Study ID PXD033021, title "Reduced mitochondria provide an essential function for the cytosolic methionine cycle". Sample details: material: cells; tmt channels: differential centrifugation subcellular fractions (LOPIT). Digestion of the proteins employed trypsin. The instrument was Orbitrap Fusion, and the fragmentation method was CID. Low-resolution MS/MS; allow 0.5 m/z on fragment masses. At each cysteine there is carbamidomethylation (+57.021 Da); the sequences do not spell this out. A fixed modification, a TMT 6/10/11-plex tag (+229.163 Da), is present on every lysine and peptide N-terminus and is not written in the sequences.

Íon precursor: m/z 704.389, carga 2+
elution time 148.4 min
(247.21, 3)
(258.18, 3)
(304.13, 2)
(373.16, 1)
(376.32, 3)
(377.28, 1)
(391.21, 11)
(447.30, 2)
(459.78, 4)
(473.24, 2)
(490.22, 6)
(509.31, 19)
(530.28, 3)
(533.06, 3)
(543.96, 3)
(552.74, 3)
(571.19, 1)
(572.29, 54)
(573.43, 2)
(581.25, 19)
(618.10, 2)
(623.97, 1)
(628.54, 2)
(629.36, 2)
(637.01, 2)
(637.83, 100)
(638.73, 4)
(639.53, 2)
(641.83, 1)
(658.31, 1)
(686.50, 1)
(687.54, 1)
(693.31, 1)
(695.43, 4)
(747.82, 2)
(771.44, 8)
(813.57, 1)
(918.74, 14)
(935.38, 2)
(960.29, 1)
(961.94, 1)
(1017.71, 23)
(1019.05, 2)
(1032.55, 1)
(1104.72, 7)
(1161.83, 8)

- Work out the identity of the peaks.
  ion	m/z
y2	247.21
y3	304.13
y4	391.21
b3	473.24
y5	490.22
prec-H2O²⁺	695.43
b6	771.44
b7	918.74
b8	1017.71
b9	1104.72
b10	1161.83

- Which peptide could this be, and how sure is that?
  1. SGVANLFVSGLD: secure, 99%